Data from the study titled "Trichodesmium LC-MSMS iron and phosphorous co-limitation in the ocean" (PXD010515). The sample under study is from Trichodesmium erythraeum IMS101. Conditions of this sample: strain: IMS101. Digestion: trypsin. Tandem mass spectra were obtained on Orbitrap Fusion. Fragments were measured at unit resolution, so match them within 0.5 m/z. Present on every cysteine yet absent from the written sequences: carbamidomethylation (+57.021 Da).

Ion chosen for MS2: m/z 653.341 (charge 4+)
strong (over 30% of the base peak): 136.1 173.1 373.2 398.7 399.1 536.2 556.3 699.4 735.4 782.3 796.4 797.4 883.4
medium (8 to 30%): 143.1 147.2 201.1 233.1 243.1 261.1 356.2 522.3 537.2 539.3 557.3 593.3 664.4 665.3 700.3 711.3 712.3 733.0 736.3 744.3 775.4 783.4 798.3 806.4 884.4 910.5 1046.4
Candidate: SINQLKPADKGEIAVYSPYYPEK (99%)
PTMs: none
Formula: C120H184N28O37
Calculated monoisotopic mass: 2609.3377 Da
Bond coverage: 10 of 22
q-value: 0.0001
Source protein: Uncharacterized protein (Tery_2748, Q110Z3)
Neutral mass: 2609.335 Da
Order taken from the database: S1-I2, N3-L5, K6-E12, I13-V15, P21-E22
Ions assigned: imm(Y) 136.1, y1 147.2, a2 173.1, b2 201.1, y3-NH3 356.2, y3 373.2, y6++ 398.7, b15+++ 522.3, y4 536.2, b5-NH3 539.3, b5 556.3, y11++ 665.3, y5 699.4, y5 isotope 700.3, y6 796.4, y6 isotope 797.4, y7 883.4, y7 isotope 884.4, y8 1046.4